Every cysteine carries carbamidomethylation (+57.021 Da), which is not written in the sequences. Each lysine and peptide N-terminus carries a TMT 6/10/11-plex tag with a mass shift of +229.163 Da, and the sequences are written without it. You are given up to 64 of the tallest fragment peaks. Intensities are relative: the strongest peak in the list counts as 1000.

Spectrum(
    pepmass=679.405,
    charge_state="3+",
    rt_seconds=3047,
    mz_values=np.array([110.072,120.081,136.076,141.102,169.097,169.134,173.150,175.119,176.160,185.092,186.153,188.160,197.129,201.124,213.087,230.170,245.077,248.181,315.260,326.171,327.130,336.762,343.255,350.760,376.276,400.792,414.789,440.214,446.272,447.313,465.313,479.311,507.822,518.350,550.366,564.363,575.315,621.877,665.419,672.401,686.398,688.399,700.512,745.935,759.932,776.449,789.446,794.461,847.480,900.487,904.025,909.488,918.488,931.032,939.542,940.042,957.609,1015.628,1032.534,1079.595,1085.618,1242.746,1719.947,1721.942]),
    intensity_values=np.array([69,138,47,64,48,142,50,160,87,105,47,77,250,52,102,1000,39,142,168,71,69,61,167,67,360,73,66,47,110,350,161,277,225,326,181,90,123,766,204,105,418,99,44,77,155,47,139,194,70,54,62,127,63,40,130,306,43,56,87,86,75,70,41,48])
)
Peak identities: [(120.08, "immonium F"), (230.17, "whole tag"), (245.08, "internal-DE"), (315.26, "a1"), (343.26, "b1"), (350.76, "b2^2"), (376.28, "y1"), (414.79, "b3^2"), (447.31, "y2"), (479.31, "b4^2"), (507.82, "b5^2"), (518.35, "y3"), (564.36, "b6^2"), (621.88, "b7^2"), (665.42, "y4"), (686.40, "b8^2"), (700.51, "b2"), (759.93, "b9^2"), (776.45, "y5-H2O"), (794.46, "y5"), (847.48, "y11^2"), (909.49, "y6"), (957.61, "b4"), (1079.60, "y8"), (1242.75, "b7")]
Sequence: IKQEGLDEFAAK
Conf.: 0.99
Chemical formula: C84[13C]12H157N18[15N]3O26
Calculated mass: 2035.1922 Da
Backbone bonds with an ion: 11 of 11
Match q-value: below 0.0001
Organism: Synechococcus elongatus
Measured neutral mass: 2035.193 Da

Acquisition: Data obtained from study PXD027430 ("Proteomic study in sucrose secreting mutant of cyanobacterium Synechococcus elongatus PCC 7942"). The specimen is from Synechococcus elongatus PCC 7942 = FACHB-805. Proteomic analysis of a Synechococcus elongatus PCC 7942 strain engineered for inducible sucrose secretion, to see how sucrose export changes the proteome. Samples were TMT-labelled and pooled, so the single run holds several conditions mixed together. Protease used: trypsin. Acquisition instrument: Q Exactive HF.